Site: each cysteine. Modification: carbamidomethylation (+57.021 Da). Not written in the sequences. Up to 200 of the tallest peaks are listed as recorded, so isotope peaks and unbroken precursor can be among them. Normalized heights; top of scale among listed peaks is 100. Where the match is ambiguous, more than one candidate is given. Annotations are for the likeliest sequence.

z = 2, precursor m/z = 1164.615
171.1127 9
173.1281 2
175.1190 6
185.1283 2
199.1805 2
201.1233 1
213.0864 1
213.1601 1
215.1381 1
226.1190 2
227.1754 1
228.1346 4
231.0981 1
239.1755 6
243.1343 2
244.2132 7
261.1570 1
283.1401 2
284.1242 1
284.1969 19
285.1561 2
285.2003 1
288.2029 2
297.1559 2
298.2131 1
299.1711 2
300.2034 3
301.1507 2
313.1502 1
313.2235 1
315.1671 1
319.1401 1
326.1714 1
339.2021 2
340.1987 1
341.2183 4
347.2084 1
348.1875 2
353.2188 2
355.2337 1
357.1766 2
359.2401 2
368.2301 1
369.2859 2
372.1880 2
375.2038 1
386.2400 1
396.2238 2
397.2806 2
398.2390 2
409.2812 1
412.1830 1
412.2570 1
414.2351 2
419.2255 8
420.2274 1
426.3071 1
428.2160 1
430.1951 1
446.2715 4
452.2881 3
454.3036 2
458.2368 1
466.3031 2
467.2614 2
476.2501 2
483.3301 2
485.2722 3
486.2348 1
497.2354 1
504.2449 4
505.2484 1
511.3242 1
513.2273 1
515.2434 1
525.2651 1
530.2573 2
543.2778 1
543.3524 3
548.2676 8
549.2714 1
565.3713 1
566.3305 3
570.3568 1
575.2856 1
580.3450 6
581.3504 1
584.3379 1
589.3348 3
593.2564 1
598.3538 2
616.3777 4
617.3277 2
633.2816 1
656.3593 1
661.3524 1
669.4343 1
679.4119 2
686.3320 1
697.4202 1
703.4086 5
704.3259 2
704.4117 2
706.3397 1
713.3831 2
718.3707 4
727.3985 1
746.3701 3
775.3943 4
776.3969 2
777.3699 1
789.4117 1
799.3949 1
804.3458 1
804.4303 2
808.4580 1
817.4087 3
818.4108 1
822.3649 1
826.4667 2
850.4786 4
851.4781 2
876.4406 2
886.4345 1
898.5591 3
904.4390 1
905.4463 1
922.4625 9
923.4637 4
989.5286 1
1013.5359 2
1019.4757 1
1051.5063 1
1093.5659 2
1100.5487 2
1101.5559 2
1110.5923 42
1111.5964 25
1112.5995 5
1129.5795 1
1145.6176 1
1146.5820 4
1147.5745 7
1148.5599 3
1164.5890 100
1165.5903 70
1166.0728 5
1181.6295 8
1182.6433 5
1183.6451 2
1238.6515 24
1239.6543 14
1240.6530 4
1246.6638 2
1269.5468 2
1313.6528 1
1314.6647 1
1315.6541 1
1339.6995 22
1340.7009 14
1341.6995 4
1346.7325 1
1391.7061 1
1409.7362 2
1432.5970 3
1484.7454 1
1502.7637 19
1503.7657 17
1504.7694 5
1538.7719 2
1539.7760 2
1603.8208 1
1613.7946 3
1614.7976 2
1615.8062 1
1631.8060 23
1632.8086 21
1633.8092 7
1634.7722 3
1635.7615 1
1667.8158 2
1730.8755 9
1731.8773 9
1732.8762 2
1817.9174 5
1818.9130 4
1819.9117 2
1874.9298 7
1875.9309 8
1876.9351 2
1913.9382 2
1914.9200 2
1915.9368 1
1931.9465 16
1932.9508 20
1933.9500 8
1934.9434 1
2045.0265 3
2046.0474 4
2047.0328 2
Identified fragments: 175.1190 y1; 288.2029 y2; 359.2401 y3; 446.2715 y4; 616.3777 y6; 703.4086 y7; 850.4786 y8; 1013.5359 y9; 1110.5923 y10; 1181.6295 y11; 1238.6515 y12; 1339.6995 y13; 1502.7637 y14; 1631.8060 y15; 1730.8755 y16; 1817.9174 y17; 1874.9298 y18; 1931.9465 y19; 2045.0265 y20; 171.1127 b2; 284.1969 b3; 397.2806 b4; 454.3036 b5; 511.3242 b6; 598.3538 b7; 697.4202 b8; 826.4667 b9; 989.5286 b10; 1093.5659 y10-17; 661.3524 y13-18^2; 1484.7454 y14-18; 1613.7946 y15-18; 1913.9382 y19-18; 580.3450 b7-18; 679.4119 b8-18; 808.4580 b9-18; 1129.5795 b12-18; 369.2859 a4; 426.3071 a5; 483.3301 a6; 570.3568 a7; 173.1281 int. IS-28; 185.1283 int. AI; 199.1805 int. II-28; 201.1233 int. IS; 226.1190 int. GAP; 227.1754 int. II; 228.1346 int. IGG; 298.2131 int. AII; 301.1507 int. GGSV; 315.1671 int. IGGS; 341.2183 int. IIGG; 355.2337 int. AIIG; 285.2003 b3 iso1; 581.3504 b7-18 iso1; 704.4117 y7 iso1; 851.4781 y8 iso1; 1111.5964 y10 iso1; 1112.5995 y10 iso2; 1182.6433 y11 iso1; 1183.6451 y11 iso2; 1239.6543 y12 iso1; 1240.6530 y12 iso2; 1340.7009 y13 iso1; 1341.6995 y13 iso2; 1503.7657 y14 iso1; 1504.7694 y14 iso2; 1614.7976 y15-18 iso1; 1615.8062 y15-18 iso2; 1632.8086 y15 iso1; 1633.8092 y15 iso2; 1731.8773 y16 iso1; 1732.8762 y16 iso2; 1818.9130 y17 iso1; 1819.9117 y17 iso2; 1875.9309 y18 iso1; 1876.9351 y18 iso2; 1932.9508 y19 iso1; 1933.9500 y19 iso2; 1934.9434 y19 iso3
Peptide: VAIIGGSVEYTGAPYFSGISALR 99%
Modifications: none; Elemental formula: C107H166N26O32; Monoisotopic mass: 2327.2161 Da; Intensity explained: 54%; Cleavages seen: 20 of 22; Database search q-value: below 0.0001; Species: Entamoeba histolytica; Neutral mass: 2327.215 Da

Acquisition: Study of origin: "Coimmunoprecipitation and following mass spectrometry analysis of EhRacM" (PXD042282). Source species: Entamoeba histolytica HM-1:IMSS. Sample details: strain: HM-1:IMSS; material: trophozoites; genotype: empty vector (pEhEx-HA mock); treatment: DSP crosslinking; medium: BIS medium; extract: anti-HA co-immunoprecipitation eluate. Proteolysis was carried out with trypsin. Spectra were acquired on Orbitrap Fusion Lumos.